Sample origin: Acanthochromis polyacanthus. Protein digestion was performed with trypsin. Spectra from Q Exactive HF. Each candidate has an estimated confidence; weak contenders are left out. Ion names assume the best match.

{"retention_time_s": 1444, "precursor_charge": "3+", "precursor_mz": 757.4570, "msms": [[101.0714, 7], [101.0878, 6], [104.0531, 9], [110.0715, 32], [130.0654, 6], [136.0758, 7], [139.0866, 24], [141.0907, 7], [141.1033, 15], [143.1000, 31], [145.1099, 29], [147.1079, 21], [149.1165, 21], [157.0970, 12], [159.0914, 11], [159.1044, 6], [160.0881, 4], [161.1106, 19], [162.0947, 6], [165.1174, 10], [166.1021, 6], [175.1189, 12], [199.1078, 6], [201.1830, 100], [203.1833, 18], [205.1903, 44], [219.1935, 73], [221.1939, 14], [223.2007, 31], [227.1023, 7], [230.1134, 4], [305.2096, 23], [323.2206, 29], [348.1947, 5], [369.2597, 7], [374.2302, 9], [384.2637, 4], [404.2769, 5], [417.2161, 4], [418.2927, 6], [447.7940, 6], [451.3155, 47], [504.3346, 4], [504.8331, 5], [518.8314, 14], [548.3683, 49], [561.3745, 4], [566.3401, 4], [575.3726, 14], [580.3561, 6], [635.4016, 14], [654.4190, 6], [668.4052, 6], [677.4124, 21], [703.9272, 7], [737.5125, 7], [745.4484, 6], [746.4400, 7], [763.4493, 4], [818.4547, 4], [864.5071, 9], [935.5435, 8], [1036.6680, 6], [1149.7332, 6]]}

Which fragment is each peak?
548.3683 is y2 | 451.3155 is y1 | 305.2096 is whole tag | 635.4016 is y3 | 575.3726 is b5^2 | 518.8314 is b4^2 | 159.0914 is Imm-W | 864.5071 is y5 | 935.5435 is y6 | 737.5125 is b1 | 703.9272 is b7^2 | 369.2597 is b1^2 | 101.0714 is Imm-Q | 746.4400 is y4-17 | 745.4484 is y4-18 | 1149.7332 is b5 | 1036.6680 is b4 | 668.4052 is b6^2 | 763.4493 is y4

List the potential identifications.
[iTRAQ8plex]-K[iTRAQ8plex]LGELWATQSPK[iTRAQ8plex]
Est. probability: 99%

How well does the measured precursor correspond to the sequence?
theoretical_mz=757.4594; error=-3.1 ppm.

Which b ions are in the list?
b1, b4, b5, b6 and b7.

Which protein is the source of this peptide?
High mobility group protein B2 (A0A3Q1GD44), residues 128 to 139.

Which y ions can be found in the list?
y1, y2, y3, y4, y5 and y6.